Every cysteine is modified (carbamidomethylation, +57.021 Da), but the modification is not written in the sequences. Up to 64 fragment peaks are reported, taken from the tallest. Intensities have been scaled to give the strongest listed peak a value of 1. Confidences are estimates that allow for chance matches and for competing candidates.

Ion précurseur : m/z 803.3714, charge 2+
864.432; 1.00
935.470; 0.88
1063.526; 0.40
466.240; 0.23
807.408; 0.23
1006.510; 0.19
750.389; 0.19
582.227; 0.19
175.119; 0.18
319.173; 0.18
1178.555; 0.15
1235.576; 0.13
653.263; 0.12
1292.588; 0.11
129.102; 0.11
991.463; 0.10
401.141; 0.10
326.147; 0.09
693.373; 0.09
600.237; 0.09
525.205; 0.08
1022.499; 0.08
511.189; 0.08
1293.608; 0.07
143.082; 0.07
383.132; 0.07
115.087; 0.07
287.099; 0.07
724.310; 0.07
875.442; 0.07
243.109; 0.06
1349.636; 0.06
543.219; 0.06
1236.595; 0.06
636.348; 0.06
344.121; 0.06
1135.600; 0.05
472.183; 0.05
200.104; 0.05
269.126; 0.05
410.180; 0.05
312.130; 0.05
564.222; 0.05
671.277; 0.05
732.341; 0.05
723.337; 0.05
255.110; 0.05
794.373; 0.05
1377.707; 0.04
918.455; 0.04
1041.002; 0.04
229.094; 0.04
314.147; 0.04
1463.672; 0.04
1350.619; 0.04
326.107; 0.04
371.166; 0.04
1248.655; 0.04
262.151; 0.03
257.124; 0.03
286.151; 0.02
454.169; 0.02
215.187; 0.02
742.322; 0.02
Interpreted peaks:
115.087,a2
143.082,b2
175.119,y1
200.104,b3
229.094,int. GGGG
243.109,int. AGGG
257.124,b4
262.151,y2
286.151,a5
287.099,int. GGGD
314.147,b5
319.173,y3
371.166,b6
410.180,b7-H2O
466.240,y4
525.205,b8-H2O
543.219,b8
582.227,b9-H2O
600.237,b9
636.348,y6
653.263,b10-H2O
671.277,b10
693.373,y7
723.337,y19-H2O^2+
724.310,b11-H2O
732.341,y19^2+
742.322,b11
750.389,y8
794.373,precursor-H2O^2+
807.408,y9
864.432,y10
918.455,y11-NH3
935.470,y11
1006.510,y12
1063.526,y13
1178.555,y14
1235.576,y15
1292.588,y16
1349.636,y17
1463.672,y19
Peptide: AAGGGGGDGAAGGGGGIFGSR
Certainty: firm
Mods: none
Formula: C64H100N24O25
Error: -0.6 ppm
Intensity explained: 80%
Bond coverage: 18 of 20
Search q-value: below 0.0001
Taxon: Frankia alni
Observed mass: 1604.728 Da
Stretches of unproven order: G16-I17

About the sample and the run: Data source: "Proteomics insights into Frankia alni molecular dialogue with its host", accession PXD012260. Taxonomy: Frankia alni ACN14a. Experimental condition: strain: ACN14a. For digestion, trypsin was used. The measurements were made on Q Exactive.